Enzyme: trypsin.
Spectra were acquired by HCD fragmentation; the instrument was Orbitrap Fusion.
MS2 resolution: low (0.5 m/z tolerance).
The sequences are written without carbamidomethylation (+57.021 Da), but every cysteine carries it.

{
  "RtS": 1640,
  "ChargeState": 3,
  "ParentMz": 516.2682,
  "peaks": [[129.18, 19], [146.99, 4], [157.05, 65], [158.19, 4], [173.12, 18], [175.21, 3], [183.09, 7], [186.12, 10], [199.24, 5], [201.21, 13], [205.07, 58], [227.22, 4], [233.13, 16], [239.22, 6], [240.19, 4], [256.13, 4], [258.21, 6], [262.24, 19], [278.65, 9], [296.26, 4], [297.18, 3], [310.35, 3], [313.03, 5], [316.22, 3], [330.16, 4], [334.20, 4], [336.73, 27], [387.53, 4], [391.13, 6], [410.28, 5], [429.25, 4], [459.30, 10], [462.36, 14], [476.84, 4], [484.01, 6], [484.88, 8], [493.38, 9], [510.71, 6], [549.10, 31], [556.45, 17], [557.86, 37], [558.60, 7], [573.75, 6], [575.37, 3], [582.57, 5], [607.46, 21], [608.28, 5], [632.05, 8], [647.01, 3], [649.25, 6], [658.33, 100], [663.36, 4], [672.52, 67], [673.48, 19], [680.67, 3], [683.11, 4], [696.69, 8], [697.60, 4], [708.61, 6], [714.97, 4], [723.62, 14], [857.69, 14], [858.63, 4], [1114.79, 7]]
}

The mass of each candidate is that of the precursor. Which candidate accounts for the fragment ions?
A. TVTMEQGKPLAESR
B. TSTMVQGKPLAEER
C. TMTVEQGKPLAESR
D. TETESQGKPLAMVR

TMTVEQGKPLAESR, choice C.

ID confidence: 0.99
Fragment matches: y1 (175.21), y2 (262.24), y4 (462.36), y5 (575.37), y6 (672.52), y8 (857.69), y9 2+ (493.38), y10 (1114.79), y10 2+ (557.86), y11 2+ (607.46), y12 2+ (658.33), y13 2+ (723.62), b2 (233.13), b3 (334.20), y10-H2O 2+ (549.10), b3-H2O (316.22), a2 (205.07), y6 2+ or b6-H2O 2+ (336.73), y6 M+1 (673.48), y8 M+1 (858.63)